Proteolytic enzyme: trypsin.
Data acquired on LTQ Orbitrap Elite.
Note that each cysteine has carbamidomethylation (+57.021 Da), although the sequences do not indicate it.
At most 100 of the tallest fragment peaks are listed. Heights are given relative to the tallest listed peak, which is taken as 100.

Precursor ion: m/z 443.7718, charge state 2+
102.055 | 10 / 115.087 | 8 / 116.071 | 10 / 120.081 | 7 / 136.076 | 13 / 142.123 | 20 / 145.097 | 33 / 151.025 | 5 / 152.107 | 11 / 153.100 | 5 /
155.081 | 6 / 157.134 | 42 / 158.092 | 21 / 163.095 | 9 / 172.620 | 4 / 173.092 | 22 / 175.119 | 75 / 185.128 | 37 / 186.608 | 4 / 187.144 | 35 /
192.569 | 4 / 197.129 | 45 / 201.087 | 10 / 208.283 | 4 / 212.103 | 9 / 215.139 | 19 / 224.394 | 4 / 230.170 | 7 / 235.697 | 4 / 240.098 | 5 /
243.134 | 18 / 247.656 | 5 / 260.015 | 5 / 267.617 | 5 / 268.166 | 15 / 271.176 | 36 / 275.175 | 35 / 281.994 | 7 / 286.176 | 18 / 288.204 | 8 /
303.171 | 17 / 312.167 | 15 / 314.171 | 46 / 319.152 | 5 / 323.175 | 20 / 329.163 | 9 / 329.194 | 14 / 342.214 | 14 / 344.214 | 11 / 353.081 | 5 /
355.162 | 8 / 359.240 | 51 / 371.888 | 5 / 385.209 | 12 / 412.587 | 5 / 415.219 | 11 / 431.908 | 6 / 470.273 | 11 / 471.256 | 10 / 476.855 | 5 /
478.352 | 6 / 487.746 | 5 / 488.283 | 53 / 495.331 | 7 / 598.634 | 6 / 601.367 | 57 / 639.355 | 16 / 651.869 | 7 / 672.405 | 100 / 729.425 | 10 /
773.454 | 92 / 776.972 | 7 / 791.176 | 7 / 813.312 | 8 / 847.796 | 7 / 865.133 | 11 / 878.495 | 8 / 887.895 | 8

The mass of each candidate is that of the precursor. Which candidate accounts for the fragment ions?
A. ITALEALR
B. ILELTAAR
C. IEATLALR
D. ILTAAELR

Answer: A

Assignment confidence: firm
Peak identities:
m/z 102.06: immonium E
m/z 145.10: int(TA-28)
m/z 155.08: int(TA-18)
m/z 157.13: int(AL-28)
m/z 158.09: y1-17
m/z 173.09: int(TA)
m/z 175.12: y1
m/z 185.13: int(AL)
m/z 187.14: a2
m/z 197.13: b2-18
m/z 201.09: int(EA)
m/z 215.14: b2
m/z 243.13: int(LE)
m/z 268.17: b3-18
m/z 271.18: y2-17
m/z 286.18: b3
m/z 288.20: y2
m/z 314.17: int(ALE)
m/z 342.21: y3-17
m/z 359.24: y3
m/z 385.21: int(ALEA)
m/z 415.22: int(TALE)
m/z 470.27: y4-18
m/z 471.26: y4-17
m/z 488.28: y4
m/z 601.37: y5
m/z 672.41: y6
m/z 773.45: y7